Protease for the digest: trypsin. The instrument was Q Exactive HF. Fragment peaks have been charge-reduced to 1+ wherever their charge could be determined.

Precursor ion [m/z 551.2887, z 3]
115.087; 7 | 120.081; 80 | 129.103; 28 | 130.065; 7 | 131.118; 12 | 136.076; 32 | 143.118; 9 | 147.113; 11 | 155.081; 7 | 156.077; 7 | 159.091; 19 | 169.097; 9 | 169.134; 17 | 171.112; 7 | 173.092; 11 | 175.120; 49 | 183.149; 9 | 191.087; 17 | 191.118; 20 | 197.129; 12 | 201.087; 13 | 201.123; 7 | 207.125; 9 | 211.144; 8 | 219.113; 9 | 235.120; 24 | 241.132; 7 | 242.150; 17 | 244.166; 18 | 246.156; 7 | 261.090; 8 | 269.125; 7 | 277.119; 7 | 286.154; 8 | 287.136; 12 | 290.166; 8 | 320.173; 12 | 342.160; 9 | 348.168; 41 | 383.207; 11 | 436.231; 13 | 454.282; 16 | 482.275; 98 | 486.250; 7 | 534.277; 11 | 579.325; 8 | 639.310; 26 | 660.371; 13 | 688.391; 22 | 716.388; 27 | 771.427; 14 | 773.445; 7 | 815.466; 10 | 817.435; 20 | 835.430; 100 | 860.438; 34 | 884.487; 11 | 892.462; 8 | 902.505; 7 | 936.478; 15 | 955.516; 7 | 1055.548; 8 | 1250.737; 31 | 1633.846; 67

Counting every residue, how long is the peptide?
Residues: 13.

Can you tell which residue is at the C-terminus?
Arginine [R].

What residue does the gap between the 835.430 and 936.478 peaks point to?
With a residue mass of 101.048, threonine (T) matches the gap of 101.048.

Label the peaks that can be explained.
y1 +R: 175.120
y4 +WFM: 639.310
y6 +PV: 835.430
y7 +T: 936.478
b2 +RE: 286.154
b3 +P: 383.207
b4 +V: 482.275
b5 +P: 579.325
b5^2+: 290.166
b6 +H: 716.388
b7 +T: 817.435
b2-NH3: 269.125
a4: 454.282
a6: 688.391
F immonium: 120.081
W immonium: 159.091

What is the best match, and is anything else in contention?
REPVPHTPVWFMR (prob. 0.99)

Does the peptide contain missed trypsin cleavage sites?
Yes: after R1 (1 in all).

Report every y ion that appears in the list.
y1, y4, y6 and y7.

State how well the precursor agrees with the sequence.
Calculated m/z 551.2890 implies an error of -0.6 ppm.

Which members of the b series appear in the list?
b2, b3, b4, b5, b6 and b7.